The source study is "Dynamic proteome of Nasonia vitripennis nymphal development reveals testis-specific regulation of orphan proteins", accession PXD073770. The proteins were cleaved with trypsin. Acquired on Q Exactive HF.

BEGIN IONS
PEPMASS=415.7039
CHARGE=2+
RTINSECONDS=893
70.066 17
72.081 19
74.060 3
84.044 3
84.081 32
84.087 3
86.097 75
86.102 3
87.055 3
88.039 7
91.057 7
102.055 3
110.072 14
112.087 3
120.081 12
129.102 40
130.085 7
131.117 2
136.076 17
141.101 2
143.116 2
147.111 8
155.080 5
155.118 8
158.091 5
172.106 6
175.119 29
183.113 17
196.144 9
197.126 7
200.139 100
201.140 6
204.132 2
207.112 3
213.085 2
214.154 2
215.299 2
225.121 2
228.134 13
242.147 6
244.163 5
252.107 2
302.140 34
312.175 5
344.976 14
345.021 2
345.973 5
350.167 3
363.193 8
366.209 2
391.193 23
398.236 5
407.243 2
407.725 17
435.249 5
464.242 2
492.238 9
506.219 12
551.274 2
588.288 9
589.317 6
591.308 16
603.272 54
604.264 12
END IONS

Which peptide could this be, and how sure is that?
NLPDSER (0.95)

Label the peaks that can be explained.
175.119 = y1; 391.193 = y3; 506.219 = y4; 603.272 = y5; 302.140 = y5++; 228.134 = b2; 158.091 = y1-NH3; 350.167 = y6-NH3++; 87.055 = a1; 200.139 = a2; 213.085 = int(PD); 70.066 = Imm-P; 84.044 = Imm-E-H2O; 86.097 = Imm-L/I; 88.039 = Imm-D; 102.055 = Imm-E; 112.087 = Imm-R-NH3; 201.140 = a2 isotope

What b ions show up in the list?
b2.